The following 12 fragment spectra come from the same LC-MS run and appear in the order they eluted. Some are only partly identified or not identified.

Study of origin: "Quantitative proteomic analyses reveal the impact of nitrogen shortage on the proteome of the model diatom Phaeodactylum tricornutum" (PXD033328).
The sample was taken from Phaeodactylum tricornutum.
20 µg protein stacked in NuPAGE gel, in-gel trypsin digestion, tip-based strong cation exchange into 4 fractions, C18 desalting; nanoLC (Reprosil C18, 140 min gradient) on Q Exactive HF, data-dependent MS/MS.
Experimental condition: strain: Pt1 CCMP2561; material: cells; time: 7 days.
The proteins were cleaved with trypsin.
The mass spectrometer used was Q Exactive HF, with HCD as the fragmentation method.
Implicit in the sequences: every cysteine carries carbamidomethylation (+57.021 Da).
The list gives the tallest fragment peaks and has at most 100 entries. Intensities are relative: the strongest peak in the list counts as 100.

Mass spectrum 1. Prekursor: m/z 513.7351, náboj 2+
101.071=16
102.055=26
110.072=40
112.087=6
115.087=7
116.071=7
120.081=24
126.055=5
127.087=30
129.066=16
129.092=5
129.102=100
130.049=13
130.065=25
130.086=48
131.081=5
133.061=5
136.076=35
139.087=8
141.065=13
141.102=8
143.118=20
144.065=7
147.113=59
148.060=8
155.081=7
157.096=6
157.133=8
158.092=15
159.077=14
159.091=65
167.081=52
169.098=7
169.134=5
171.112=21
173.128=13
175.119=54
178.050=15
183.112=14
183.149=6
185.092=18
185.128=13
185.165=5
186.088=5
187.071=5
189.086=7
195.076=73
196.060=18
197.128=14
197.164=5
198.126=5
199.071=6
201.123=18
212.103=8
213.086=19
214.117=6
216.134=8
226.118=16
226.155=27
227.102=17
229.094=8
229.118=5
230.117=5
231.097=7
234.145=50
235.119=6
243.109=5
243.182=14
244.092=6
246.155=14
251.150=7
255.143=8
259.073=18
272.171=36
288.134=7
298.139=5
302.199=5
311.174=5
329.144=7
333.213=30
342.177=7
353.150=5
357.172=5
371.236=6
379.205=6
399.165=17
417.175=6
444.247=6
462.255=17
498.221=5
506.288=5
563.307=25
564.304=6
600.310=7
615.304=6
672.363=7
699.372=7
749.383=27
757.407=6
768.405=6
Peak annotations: 147.11 y1; 234.15 y2; 333.21 y3; 462.26 y4; 563.31 y5; 749.38 y6; 129.10 y1-H2O; 130.09 y1-NH3; 216.13 y2-H2O; 444.25 y4-H2O; 213.09 b2-CH4SO; 259.07 b2-H2O; 399.17 b3-CH4SO; 102.06 a1; 417.18 internal WTE; 159.09 W immonium
Interpretation: EM[+15.9949]WTEVSK as its M+1 isotope (very high, 99%)
Formula: C44H68N10O16S | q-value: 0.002 | Organism: Phaeodactylum tricornutum

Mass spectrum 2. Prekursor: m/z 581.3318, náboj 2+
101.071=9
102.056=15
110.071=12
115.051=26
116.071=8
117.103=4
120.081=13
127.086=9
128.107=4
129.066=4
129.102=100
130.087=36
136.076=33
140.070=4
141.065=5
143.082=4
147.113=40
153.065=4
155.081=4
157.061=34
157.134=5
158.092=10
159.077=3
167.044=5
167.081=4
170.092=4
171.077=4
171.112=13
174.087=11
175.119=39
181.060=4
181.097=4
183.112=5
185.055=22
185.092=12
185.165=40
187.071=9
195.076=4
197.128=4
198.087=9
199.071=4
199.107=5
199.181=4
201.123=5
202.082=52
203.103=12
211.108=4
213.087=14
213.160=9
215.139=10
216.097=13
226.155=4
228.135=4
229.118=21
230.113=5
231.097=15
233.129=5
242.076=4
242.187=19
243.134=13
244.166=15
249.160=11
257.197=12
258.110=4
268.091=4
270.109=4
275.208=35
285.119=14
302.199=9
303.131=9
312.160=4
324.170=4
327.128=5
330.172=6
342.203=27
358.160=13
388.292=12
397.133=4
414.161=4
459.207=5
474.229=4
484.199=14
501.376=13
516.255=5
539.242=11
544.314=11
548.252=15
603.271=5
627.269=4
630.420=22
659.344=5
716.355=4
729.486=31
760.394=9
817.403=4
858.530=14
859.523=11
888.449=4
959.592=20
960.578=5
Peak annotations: 147.11 y1; 275.21 y2; 388.29 y3; 501.38 y4; 630.42 y5; 729.49 y6; 858.53 y7; 202.08 b2; 303.13 b3; 129.10 y1-H2O; 130.09 y1-NH3; 257.20 y2-H2O; 185.06 b2-NH3; 285.12 b3-H2O; 414.16 b4-H2O; 174.09 a2; 342.20 internal VEL; 358.16 internal EVE; 459.21 internal TEVE; 102.06 E immonium
Interpretation: SNTEVELLKK as its M+1 isotope (very high, 99%)
Formula: C50H89N13O18 | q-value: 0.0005 | Organism: Phaeodactylum tricornutum

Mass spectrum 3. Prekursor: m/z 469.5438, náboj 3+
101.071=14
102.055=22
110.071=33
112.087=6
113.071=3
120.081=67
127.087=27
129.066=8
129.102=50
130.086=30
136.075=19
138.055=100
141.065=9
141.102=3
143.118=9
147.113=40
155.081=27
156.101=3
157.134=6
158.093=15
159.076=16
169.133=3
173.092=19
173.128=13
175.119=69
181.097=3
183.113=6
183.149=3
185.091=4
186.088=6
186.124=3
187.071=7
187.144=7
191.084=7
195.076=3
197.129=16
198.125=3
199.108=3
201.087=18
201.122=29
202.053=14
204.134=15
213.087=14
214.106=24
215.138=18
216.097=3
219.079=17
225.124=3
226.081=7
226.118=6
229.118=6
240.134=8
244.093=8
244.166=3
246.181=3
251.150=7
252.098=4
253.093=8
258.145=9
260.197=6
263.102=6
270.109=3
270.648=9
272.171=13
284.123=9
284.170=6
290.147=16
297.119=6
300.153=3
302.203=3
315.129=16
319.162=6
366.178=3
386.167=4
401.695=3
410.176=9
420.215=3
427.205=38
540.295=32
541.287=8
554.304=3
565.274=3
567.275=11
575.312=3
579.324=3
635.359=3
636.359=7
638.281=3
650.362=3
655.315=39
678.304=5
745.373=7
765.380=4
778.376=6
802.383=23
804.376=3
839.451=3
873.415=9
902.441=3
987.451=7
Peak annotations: 175.12 y1; 290.15 y2; 427.21 y3; 214.11 y3^2+; 270.65 y4^2+; 655.32 y5; 802.38 y6; 401.70 y6^2+; 873.42 y7; 219.08 b2; 158.09 y1-NH3; 410.18 y3-NH3; 155.08 b2-CH4SO; 226.12 b3-CH4SO; 191.08 a2; 297.12 internal AEN-H2O; 315.13 internal AEN; 366.18 internal DIH; 386.17 internal AENA; 102.06 E immonium; 110.07 H immonium; 112.09 R-NH3 immonium; 120.08 F immonium
Interpretation: AM[+15.9949]AENAFDIHDR as its M+1 isotope (very high, 99%)
Formula: C58H88N18O21S | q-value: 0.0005 | Organism: Phaeodactylum tricornutum

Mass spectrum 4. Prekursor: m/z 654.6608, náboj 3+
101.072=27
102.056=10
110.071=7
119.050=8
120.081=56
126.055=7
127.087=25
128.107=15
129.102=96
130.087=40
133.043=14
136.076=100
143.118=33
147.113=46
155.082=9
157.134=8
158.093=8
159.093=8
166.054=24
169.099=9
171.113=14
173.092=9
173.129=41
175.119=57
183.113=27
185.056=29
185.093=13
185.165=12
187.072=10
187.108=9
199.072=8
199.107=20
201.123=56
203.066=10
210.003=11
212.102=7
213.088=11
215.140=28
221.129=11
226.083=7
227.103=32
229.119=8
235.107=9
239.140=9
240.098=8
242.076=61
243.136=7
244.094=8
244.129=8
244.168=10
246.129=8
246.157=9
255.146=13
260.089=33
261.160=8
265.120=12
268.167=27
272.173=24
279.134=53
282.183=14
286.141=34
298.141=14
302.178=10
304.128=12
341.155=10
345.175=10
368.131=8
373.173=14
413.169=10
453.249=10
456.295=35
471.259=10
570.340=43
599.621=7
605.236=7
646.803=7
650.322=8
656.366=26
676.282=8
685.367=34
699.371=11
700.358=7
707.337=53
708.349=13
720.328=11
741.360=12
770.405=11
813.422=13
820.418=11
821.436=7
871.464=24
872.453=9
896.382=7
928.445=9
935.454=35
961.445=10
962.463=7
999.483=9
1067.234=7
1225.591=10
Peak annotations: 175.12 y1; 246.16 y2; 456.30 y4; 570.34 y5; 685.37 y6; 813.42 y7; 928.45 y8; 999.48 y9; 1225.59 y11; 201.12 b2; 158.09 y1-NH3; 741.36 y14-NH3^2+; 183.11 b2-H2O; 282.18 b3-H2O; 173.13 a2; 298.14 internal APE; 413.17 internal PEAD; 101.07 Q immonium; 102.06 E immonium; 136.08 Y immonium
Interpretation: VTVYTTAPEADQDNPIAR as its M+1 isotope (very high, 99%)
Formula: C84H133N23O31 | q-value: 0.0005 | Organism: Phaeodactylum tricornutum

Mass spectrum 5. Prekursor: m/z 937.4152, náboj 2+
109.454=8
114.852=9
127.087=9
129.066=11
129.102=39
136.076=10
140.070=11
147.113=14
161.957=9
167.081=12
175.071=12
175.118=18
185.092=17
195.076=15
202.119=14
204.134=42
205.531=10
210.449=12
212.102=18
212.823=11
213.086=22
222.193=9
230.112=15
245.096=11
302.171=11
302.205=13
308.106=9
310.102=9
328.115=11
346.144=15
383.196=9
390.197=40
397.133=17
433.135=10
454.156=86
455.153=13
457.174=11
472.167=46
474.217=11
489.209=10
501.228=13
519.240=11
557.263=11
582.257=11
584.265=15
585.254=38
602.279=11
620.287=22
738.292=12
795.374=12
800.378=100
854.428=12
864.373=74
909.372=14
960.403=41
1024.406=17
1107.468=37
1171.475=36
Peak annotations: 147.11 y1; 204.13 y2; 390.20 y4; 519.24 y5; 620.29 y6; 864.37 y8; 1024.41 y9; 1171.48 y10; 230.11 b2; 602.28 b6; 129.10 y1-H2O; 501.23 y5-H2O; 800.38 y8-CH4SO; 960.40 y9-CH4SO; 212.10 b2-H2O; 213.09 b2-NH3; 328.12 b3-NH3; 472.17 b5-NH3; 584.27 b6-H2O; 585.25 b6-NH3; 202.12 a2; 346.14 internal PM[+15.9949]T
Interpretation: QTDSGLVFCPM[+15.9949]TEGEGK as its M+2 isotope (very high, 99%)
Formula: C77H122N20O30S2 | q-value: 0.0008 | Organism: Phaeodactylum tricornutum

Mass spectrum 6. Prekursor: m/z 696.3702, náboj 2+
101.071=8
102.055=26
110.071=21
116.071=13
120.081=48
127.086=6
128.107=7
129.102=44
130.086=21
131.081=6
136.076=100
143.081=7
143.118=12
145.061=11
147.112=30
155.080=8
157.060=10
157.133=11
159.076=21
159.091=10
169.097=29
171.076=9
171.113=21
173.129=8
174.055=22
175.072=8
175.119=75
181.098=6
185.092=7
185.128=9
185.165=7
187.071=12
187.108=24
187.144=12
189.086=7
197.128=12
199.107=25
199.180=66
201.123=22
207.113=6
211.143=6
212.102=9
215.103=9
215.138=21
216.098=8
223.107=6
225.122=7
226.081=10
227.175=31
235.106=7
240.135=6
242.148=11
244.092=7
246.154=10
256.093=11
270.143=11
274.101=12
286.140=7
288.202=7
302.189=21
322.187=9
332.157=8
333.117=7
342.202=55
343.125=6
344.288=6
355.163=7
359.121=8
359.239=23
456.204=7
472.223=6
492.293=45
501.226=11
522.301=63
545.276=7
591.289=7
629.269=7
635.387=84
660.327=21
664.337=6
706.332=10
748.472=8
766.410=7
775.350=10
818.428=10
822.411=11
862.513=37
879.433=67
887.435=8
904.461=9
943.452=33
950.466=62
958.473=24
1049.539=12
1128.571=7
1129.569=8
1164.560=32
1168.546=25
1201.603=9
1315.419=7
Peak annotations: 175.12 y1; 322.19 y2; 492.29 y4; 664.34 y6; 822.41 y8; 879.43 y9; 950.47 y10; 1049.54 y11; 1164.56 y12; 227.18 b2; 342.20 b3; 766.41 b9-H2O; 199.18 a2; 216.10 internal GGT; 256.09 internal TGD-H2O; 274.10 internal TGD; 286.14 internal DVA; 120.08 F immonium
Interpretation: ILDVAGGTGDVAFR as its M+1 isotope (very high, 99%)
Formula: C61H99N17O20 | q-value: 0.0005 | Organism: Phaeodactylum tricornutum

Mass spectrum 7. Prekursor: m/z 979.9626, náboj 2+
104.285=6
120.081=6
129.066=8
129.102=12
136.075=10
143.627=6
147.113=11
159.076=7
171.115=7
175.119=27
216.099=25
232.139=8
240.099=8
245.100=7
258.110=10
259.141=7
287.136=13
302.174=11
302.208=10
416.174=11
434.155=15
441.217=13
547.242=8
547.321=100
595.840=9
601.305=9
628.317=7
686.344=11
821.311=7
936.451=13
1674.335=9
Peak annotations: 147.11 y1; 441.22 y3; 159.08 b2; 216.10 b3; 287.14 b4; 416.17 b5; 129.10 y1-H2O; 259.14 a4; 240.10 internal GAE-H2O; 258.11 internal GAE; 302.17 internal STL; 120.08 F immonium
Interpretation: SAGAEVEQEESTLSVM[+15.9949]FK as its M+1 isotope (high, 85%)
Formula: C82H132N20O33S | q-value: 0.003 | Organism: Phaeodactylum tricornutum

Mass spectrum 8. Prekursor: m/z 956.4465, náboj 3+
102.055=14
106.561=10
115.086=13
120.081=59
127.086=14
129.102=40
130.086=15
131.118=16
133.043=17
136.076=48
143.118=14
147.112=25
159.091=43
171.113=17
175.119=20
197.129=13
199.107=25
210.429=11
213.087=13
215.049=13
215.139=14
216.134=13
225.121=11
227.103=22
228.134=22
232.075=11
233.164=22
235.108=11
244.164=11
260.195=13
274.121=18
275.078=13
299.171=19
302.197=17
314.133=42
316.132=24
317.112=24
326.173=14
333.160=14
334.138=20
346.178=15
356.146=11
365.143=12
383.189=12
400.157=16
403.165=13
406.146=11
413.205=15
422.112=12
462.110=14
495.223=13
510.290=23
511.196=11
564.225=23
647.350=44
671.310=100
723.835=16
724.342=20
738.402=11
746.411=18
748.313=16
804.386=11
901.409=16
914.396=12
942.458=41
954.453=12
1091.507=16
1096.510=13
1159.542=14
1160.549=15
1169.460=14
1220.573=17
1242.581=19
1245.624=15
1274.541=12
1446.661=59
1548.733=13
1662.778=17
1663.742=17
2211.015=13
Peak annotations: 147.11 y1; 260.20 y2; 510.29 y4; 647.35 y5; 746.41 y6; 1220.57 y10; 1446.66 y12; 723.84 y12^2+; 1662.78 y14; 275.08 b2; 422.11 b3; 748.31 b7; 1091.51 b10; 129.10 y1-H2O; 130.09 y1-NH3; 462.11 b4-NH3; 133.04 a1; 314.13 internal DTP; 356.15 internal PEE; 102.06 E immonium; 136.08 Y immonium; 724.34 y12^2+ isotope
Interpretation: CNM[+15.9949]GLVGLETIDTPEESEEVHSYIK as its M+1 isotope (very high, 99%)
Formula: C121H192N30O46S2 | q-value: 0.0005 | Organism: Phaeodactylum tricornutum

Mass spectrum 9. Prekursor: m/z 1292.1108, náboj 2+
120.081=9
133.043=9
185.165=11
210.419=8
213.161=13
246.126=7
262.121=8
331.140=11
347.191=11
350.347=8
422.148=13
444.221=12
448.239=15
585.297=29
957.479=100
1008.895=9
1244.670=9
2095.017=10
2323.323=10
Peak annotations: 347.19 y3; 448.24 y4; 585.30 y5; 957.48 y8; 213.16 b2; 185.17 a2; 422.15 internal FNC; 120.08 F immonium; 133.04 C(cam) immonium
Interpretation: LVFNCLQGAEDVYDPQFHTAEK as its M+2 isotope (low, 60%)

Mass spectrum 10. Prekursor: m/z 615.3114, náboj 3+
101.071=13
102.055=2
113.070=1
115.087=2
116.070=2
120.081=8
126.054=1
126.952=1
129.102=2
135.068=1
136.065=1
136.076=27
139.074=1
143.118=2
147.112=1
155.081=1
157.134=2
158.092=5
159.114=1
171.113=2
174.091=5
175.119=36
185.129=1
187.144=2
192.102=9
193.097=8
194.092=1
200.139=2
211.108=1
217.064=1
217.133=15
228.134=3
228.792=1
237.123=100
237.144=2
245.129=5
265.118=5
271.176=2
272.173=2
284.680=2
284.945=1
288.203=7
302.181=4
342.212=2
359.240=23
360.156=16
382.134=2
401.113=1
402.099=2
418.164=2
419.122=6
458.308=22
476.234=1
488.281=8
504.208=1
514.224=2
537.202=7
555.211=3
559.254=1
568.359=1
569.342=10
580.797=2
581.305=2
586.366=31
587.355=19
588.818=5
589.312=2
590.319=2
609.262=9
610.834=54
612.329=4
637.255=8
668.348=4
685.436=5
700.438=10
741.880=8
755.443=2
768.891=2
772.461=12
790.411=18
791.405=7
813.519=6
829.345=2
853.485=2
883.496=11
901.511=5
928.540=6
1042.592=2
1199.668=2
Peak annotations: 175.12 y1; 288.20 y2; 359.24 y3; 458.31 y4; 586.37 y5; 685.44 y6; 772.46 y7; 610.83 y11^2+; 668.35 y12^2+; 741.88 y13^2+; 790.41 y14^2+; 265.12 b2; 158.09 y1-NH3; 271.18 y2-NH3; 342.21 y3-NH3; 569.34 y5-NH3; 755.44 y7-NH3; 237.12 a2; 143.12 internal VA-CO; 157.13 internal AL-CO; 171.11 internal VA; 185.13 internal AL; 200.14 internal VQ-CO; 217.13 internal PF-CO; 228.13 internal VQ; 245.13 internal PF; 360.16 internal PFD; 101.07 Q immonium; 120.08 F immonium; 136.08 Y immonium
Interpretation: TYPFDPTVESVQVALR, carrying a sodium ion in place of a proton (+21.982 Da) at an undetermined site (high, 90%)
Organism: Phaeodactylum tricornutum

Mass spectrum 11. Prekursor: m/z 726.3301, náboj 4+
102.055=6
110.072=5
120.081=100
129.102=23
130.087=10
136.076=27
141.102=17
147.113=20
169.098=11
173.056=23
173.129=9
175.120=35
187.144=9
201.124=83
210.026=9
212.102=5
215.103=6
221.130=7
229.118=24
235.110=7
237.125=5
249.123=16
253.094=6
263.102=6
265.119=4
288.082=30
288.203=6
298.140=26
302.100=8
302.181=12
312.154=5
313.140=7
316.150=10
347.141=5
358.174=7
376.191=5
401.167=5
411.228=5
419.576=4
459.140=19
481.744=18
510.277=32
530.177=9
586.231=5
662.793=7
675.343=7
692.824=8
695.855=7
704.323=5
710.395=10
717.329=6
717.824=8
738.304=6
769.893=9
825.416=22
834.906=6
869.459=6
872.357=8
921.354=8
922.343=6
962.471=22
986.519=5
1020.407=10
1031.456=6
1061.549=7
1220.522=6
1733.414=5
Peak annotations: 175.12 y1; 510.28 y4; 710.40 y6; 825.42 y7; 962.47 y8; 481.74 y8^2+; 1061.55 y9; 695.86 y12^2+; 173.06 b2; 288.08 b3; 298.14 internal DSL-H2O; 302.10 internal EDG; 316.15 internal DSL; 401.17 internal GDVE; 102.06 E immonium; 110.07 H immonium; 120.08 F immonium
Interpretation: DGDVEDGEIGDDFFTLDVHDSLPTHR as its M+1 isotope (high, 90%)
Formula: C124H181N33O48 | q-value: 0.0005 | Organism: Phaeodactylum tricornutum

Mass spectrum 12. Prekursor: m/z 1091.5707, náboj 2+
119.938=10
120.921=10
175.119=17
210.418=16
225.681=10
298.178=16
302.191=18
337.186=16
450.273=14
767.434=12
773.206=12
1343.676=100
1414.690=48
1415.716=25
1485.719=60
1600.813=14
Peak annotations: 175.12 y1; 1343.68 y11; 1414.69 y12; 1485.72 y13; 767.43 b8; 298.18 internal PLS
Interpretation: EVGPLSLAAPTDEEIELIER as its M+1 isotope (low, 60%)